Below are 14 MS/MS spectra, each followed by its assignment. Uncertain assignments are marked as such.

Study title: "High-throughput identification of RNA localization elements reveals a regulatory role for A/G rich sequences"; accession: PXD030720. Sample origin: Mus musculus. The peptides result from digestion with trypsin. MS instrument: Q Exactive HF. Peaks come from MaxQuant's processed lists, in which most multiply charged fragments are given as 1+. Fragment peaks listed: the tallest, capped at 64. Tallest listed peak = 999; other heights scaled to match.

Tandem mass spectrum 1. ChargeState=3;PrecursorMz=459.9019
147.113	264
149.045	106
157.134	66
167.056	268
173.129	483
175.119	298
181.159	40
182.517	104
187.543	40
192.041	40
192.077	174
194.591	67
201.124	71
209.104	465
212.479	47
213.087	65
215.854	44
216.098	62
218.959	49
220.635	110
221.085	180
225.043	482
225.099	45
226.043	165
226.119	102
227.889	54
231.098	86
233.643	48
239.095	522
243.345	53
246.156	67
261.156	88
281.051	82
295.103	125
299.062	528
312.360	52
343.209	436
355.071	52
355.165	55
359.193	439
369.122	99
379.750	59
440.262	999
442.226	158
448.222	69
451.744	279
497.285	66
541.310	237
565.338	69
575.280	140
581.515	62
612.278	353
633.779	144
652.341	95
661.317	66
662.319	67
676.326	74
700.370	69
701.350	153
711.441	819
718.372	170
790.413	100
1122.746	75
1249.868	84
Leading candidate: GASAHTSPQTPPAR
Est. probability: 99%
Competing matches: none
Bonds covered: 8 of 13
Protein: GTPase-activating Rap/Ran-GAP domain-like protein 3 (Garnl3, Q3V0G7)
Protein positions: 842-855
Neutral mass: 1376.684 Da
Order taken from the database: G1-S3, A4-S7
Identified fragments: y1 = 175.119, b3 = 216.098, y4 2+ = 220.635, y2 = 246.156, y3 = 343.209, b8 2+ = 355.165, y4 = 440.262, y5 = 541.310, b7 = 612.278, y6-NH3 = 652.341

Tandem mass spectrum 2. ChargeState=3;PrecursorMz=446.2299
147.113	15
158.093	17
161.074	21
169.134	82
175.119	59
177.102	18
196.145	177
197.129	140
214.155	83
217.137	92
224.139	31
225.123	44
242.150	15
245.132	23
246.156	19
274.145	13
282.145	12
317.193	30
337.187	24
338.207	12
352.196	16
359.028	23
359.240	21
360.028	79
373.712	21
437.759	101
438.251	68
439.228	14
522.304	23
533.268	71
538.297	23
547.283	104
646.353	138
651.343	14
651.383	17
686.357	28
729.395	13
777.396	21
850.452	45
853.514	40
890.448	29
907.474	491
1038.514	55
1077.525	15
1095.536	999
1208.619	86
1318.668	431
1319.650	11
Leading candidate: QIGMGFRPSSTR
Est. probability: 99%
Competing matches: none
Bonds covered: 8 of 11
Protein: RNA-binding protein FXR1 (Fxr1, Q61584)
Protein positions: 377-388
Neutral mass: 1335.668 Da
Order taken from the database: P8-T11
Identified fragments: y1-NH3 = 158.093, y1 = 175.119, a2 = 214.155, b2-H2O = 224.139, b2-NH3 = 225.123, b2 = 242.150, y5 2+ = 274.145, b3-NH3 = 282.145, y6 2+ = 352.196, y5 = 547.283, y6-NH3 = 686.357, y7 = 850.452, y8-NH3 = 890.448, y8 = 907.474, y9 = 1038.514, y10-H2O = 1077.525, y10 = 1095.536, y11 = 1208.619

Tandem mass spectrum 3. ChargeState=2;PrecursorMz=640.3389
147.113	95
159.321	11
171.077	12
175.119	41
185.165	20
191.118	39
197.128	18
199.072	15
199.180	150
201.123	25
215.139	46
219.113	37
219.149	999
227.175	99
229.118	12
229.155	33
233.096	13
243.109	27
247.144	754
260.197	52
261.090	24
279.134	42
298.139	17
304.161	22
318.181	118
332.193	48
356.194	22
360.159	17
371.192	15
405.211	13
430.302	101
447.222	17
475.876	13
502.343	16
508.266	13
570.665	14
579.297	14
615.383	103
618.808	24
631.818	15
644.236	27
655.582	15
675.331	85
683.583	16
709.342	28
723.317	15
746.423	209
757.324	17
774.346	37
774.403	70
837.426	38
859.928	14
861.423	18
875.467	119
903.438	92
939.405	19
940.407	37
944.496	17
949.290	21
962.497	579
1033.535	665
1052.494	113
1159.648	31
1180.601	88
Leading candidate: VFASEMNAGIIK
Est. probability: 99%
Competing matches: none
Bonds covered: 9 of 11
Protein: Leucine--tRNA ligase, cytoplasmic (Lars1, Q8BMJ2)
Protein positions: 798-809
Neutral mass: 1278.663 Da
Order taken from the database: N7-A8, G9-I10
Identified fragments: y1 = 147.113, int(FA-CO) = 191.118, int(II-CO) = 199.180, int(FA) = 219.113, a2 = 219.149, int(II) = 227.175, int(EM-CO) = 233.096, int(NAG) = 243.109, b2 = 247.144, y2 = 260.197, int(EM) = 261.090, b3 = 318.181, int(NAGI) = 356.194, b4 = 405.211, y4 = 430.302, y10-H2O 2+ = 508.266, y6 = 615.383, y7 = 746.423, y8 = 875.467, y9-H2O = 944.496, y9 = 962.497, y10 = 1033.535, y11 = 1180.601

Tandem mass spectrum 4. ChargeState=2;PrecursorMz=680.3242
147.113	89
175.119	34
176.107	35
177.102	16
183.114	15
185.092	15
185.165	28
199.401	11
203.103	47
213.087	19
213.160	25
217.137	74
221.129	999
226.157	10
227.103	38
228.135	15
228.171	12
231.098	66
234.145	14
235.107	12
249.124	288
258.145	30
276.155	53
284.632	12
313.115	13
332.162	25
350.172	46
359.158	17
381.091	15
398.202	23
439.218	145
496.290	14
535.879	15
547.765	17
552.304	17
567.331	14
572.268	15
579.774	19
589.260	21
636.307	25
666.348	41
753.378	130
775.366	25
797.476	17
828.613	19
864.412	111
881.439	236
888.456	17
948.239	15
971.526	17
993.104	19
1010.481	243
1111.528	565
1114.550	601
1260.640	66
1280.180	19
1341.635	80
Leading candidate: TFTEQSNIYEK
Est. probability: 99%
Competing matches: none
Bonds covered: 9 of 10
Protein: Dystonin (Dst, Q91ZU6)
Protein positions: 4826-4836
Neutral mass: 1358.634 Da
Order taken from the database: T1-F2
Identified fragments: y1 = 147.113, int(TE-CO) = 203.103, int(TE-H2O) = 213.087, a2 = 221.129, int(NI) = 228.135, int(TE) = 231.098, b2 = 249.124, y2-H2O = 258.145, y2 = 276.155, b3-H2O = 332.162, b3 = 350.172, int(TEQ) = 359.158, y3 = 439.218, y4 = 552.304, b5-H2O = 589.260, y5 = 666.348, y6 = 753.378, y7-NH3 = 864.412, y7 = 881.439, y8 = 1010.481, y9 = 1111.528

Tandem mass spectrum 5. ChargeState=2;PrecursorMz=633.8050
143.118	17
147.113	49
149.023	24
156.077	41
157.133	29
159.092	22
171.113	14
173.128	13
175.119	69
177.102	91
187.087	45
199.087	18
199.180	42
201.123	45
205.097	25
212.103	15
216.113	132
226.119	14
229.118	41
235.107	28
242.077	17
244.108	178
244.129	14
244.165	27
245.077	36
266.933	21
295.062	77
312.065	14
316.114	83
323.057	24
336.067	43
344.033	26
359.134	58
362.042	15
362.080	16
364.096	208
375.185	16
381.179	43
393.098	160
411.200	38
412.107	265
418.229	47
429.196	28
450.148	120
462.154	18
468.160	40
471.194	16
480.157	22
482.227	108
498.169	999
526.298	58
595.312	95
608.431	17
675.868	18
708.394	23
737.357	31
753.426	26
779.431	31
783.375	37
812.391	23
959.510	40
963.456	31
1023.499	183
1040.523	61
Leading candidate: GWDEALLTM(+15.99)SK
Est. probability: 99%
Competing matches: none
Bonds covered: 8 of 10
Protein: Peptidyl-prolyl cis-trans isomerase FKBP3 (Fkbp3, Q62446)
Protein positions: 174-184
Neutral mass: 1265.595 Da
Order taken from the database: G1-W2, M9-S10
Identified fragments: y1 = 147.113, Imm-W = 159.092, a2 = 216.113, b2 = 244.108, int(DEA) = 316.114, b3 = 359.134, y3 = 381.179, y4-CH4SO = 418.229, int(DEAL) = 429.196, y4 = 482.227, y5 = 595.312, y6 = 708.394, y7 = 779.431, y9 = 1023.499

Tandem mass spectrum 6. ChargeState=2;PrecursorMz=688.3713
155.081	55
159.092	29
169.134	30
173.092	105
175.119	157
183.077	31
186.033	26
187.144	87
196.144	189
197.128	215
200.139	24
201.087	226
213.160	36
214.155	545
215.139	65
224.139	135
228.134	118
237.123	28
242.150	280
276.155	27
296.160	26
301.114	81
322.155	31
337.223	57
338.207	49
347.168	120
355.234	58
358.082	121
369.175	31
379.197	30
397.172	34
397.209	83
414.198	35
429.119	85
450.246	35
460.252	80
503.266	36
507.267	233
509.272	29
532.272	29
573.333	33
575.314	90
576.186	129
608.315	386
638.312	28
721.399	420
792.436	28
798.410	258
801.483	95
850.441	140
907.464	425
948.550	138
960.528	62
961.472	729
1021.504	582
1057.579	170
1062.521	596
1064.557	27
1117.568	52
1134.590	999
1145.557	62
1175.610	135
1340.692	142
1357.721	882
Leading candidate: QILNGELTGGAFR
Est. probability: 99%
Competing matches: none
Bonds covered: 9 of 12
Protein: Oxysterol-binding protein-related protein 6 (Osbpl6, Q8BXR9)
Protein positions: 565-577
Neutral mass: 1374.728 Da
Order taken from the database: Q1-I2, G10-F12
Identified fragments: y1 = 175.119, int(LT-CO) = 187.144, int(LT-H2O) = 197.128, int(LN-CO) = 200.139, a2 = 214.155, int(LT) = 215.139, b2-H2O = 224.139, int(LN) = 228.134, b2 = 242.150, int(NGE) = 301.114, b3-H2O = 337.223, b3-NH3 = 338.207, b3 = 355.234, int(LNGE) = 414.198, y4 = 450.246, y5 = 507.267, b5-NH3 = 509.272, y6 = 608.315, b6-NH3 = 638.312, y7 = 721.399, y8 = 850.441, y9 = 907.464, y10 = 1021.504, y11-NH3 = 1117.568, y11 = 1134.590

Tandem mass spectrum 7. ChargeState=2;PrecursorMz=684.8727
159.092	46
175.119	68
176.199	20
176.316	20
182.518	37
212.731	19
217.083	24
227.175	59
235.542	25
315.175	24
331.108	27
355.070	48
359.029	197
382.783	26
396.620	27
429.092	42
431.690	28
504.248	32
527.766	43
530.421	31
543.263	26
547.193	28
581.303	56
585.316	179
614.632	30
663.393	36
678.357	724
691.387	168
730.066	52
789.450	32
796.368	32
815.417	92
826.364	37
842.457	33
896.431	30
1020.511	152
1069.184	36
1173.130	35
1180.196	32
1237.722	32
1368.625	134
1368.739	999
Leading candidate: LLAQQHPPPPDR
Est. probability: 90%
Competing matches: none
Bonds covered: 5 of 11
Protein: Protein PRRC2C (Prrc2c, Q3TLH4)
Protein positions: 413-424
Neutral mass: 1367.731 Da
Order taken from the database: A3-Q5, P8-D11
Identified fragments: y1 = 175.119, b2 = 227.175, int(PPPPD) = 504.248, y5 = 581.303, a6 = 663.393, y6 = 678.357, b6 = 691.387, y7 = 815.417, p = 1368.739

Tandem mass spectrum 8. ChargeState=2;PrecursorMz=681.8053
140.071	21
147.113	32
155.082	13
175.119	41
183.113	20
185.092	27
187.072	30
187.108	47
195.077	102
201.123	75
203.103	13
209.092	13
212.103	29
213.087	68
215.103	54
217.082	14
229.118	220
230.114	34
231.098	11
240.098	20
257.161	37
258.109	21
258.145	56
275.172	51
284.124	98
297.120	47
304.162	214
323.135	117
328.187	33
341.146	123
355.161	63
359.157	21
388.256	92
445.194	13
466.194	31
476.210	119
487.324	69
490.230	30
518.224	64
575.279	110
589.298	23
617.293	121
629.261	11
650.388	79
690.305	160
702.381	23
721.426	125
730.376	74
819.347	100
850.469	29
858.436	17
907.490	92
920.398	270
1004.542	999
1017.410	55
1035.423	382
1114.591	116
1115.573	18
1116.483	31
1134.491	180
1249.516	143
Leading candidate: IDVDTEDVGDER
Est. probability: 99%
Competing matches: none
Bonds covered: 10 of 11
Protein: Tudor and KH domain-containing protein (Tdrkh, Q80VL1)
Protein positions: 86-97
Neutral mass: 1361.596 Da
Order taken from the database: G9-D10
Identified fragments: y1 = 175.119, int(DV-CO) = 187.108, a2 = 201.123, int(TE-CO) = 203.103, int(TE-H2O) = 213.087, int(DV) = 215.103, int(DT) = 217.082, b2 = 229.118, int(TE) = 231.098, y2 = 304.162, b3 = 328.187, int(VDTE) = 445.194, y4 = 476.210, y5 = 575.279, y6 = 690.305, y7 = 819.347, y8 = 920.398, y9-H2O = 1017.410, y9 = 1035.423, y10-H2O = 1116.483, y10 = 1134.491, y11 = 1249.516

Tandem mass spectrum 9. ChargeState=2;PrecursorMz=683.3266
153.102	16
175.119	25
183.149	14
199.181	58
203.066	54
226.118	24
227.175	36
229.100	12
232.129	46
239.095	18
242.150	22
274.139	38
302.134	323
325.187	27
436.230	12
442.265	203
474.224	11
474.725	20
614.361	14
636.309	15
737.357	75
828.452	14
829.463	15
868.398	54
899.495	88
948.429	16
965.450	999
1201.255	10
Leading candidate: SDVVPMTAENFR
Est. probability: 99%
Competing matches: none
Bonds covered: 8 of 11
Protein: Peptidyl-prolyl cis-trans isomerase E (Ppie, Q9QZH3)
Protein positions: 162-173
Neutral mass: 1364.639 Da
Order taken from the database: S1-D2, A8-E9, N10-F11
Identified fragments: y1 = 175.119, b2 = 203.066, int(PM) = 229.100, a3 = 274.139, b3 = 302.134, y3 = 436.230, y8-H2O 2+ = 474.224, y5 = 636.309, y6 = 737.357, y7 = 868.398, y8-NH3 = 948.429, y8 = 965.450

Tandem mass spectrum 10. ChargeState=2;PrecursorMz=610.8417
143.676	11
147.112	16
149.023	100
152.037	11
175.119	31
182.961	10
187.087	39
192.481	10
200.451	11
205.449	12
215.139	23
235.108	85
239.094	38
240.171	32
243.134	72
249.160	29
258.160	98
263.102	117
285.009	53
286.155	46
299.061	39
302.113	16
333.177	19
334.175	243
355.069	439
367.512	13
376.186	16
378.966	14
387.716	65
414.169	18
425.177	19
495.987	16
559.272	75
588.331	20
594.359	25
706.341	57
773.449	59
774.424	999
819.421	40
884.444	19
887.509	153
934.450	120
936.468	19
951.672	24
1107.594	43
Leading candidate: YLGIQSQRQK
Est. probability: 60%
Competing matches: something unlisted 40%
Neutral mass: 1219.669 Da
Identified fragments: y1 = 147.112, a2 = 249.160, b3 = 334.175, y6 2+ = 387.716, y6 = 774.424, y7 = 887.509

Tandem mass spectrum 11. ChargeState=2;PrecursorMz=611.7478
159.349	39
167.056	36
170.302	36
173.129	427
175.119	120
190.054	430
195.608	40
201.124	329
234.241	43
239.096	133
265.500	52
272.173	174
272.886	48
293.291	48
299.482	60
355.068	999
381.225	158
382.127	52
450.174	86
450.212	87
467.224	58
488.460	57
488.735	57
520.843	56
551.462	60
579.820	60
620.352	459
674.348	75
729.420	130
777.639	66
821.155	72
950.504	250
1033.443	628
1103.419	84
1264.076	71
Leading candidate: (+42.01)-M(+15.99)EDDQELER
Est. probability: 90%
Competing matches: none
Bonds covered: 3 of 8
Protein: DNA-directed RNA polymerases I and III subunit RPAC2 (Polr1d, P97304)
Protein positions: 1-9
Neutral mass: 1221.481 Da
Order taken from the database: E2-D4, Q5-E8
Identified fragments: y1 = 175.119, b1 = 190.054, y5 = 674.348, y8 = 1033.443

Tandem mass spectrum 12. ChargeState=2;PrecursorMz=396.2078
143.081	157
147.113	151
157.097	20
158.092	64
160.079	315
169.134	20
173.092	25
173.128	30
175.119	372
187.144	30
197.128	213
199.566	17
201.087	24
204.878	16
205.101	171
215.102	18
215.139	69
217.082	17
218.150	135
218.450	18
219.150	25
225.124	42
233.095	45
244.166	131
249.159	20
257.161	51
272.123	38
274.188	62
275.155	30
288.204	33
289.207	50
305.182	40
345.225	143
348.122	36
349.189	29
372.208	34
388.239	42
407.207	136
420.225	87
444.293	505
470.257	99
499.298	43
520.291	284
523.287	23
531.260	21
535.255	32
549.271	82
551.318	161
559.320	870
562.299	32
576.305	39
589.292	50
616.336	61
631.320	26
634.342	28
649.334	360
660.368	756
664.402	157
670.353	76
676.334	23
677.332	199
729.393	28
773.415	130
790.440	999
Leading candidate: MTDVAVR
Est. probability: 99%
Competing matches: none
Bonds covered: 6 of 6
Protein: Spermatogenesis-associated serine-rich protein 2 (Spats2, Q8K1N4)
Protein positions: 316-322
Neutral mass: 790.401 Da
Order taken from the database: none
Identified fragments: y1-NH3 = 158.092, y1 = 175.119, a2 = 205.101, b2 = 233.095, y2-NH3 = 257.161, y2 = 274.188, y3 = 345.225, b3 = 348.122, y4 = 444.293, y5 = 559.320, y6 = 660.368

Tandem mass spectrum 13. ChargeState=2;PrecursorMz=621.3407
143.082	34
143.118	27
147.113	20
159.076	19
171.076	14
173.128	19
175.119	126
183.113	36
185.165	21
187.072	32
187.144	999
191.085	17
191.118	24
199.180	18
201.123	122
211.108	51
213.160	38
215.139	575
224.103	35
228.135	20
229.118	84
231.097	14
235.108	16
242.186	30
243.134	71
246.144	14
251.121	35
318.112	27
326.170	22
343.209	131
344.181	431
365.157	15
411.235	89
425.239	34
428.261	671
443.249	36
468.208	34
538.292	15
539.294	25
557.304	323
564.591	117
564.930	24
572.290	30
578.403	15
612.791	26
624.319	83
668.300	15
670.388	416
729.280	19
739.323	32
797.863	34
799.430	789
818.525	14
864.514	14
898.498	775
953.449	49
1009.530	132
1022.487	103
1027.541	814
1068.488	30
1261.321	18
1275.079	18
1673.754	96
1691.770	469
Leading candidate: TLEVEIEPGVR
Est. probability: 99%
Competing matches: none
Bonds covered: 7 of 10
Protein: DnaJ homolog subfamily B member 11 (Dnajb11, Q99KV1)
Protein positions: 207-217
Neutral mass: 1240.667 Da
Order taken from the database: T1-L2, P8-V10
Identified fragments: y1 = 175.119, a2 = 187.144, int(EV-CO) = 201.123, int(EV-H2O) = 211.108, b2 = 215.139, int(EV) = 229.118, int(LE) = 243.134, b3-H2O = 326.170, b3 = 344.181, y4-NH3 = 411.235, b4-H2O = 425.239, y4 = 428.261, b4 = 443.249, y5-H2O = 539.294, y5 = 557.304, b5 = 572.290, y6 = 670.388, y7 = 799.430, y8 = 898.498, y9-H2O = 1009.530, y9 = 1027.541

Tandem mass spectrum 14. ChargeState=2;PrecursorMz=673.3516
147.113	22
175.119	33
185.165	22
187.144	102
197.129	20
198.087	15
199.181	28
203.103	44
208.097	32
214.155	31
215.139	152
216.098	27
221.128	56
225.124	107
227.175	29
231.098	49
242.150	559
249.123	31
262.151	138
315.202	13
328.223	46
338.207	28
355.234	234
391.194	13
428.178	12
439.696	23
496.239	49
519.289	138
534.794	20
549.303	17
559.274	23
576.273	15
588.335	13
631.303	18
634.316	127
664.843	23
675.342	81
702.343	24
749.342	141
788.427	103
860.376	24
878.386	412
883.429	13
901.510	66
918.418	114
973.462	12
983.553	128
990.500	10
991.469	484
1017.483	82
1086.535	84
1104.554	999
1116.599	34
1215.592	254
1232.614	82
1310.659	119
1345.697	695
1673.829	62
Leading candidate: LQLLEDDKESR
Est. probability: 99%
Competing matches: none
Bonds covered: 10 of 10
Protein: Poly [ADP-ribose] polymerase 1 (Parp1, P11103)
Protein positions: 571-581
Neutral mass: 1344.689 Da
Order taken from the database: none
Identified fragments: y1 = 175.119, int(LL-CO) = 199.181, a2 = 214.155, b2-NH3 = 225.124, int(LL) = 227.175, b2 = 242.150, y2 = 262.151, b3-NH3 = 338.207, b3 = 355.234, y3 = 391.194, y7 2+ = 439.696, y8 2+ = 496.239, y4 = 519.289, y5 = 634.316, p-NH3 2+ = 664.843, y6 = 749.342, y7-H2O = 860.376, y7 = 878.386, y8-H2O = 973.462, y8 = 991.469, y9-H2O = 1086.535, y9 = 1104.554, y10-NH3 = 1215.592, y10 = 1232.614, p = 1345.697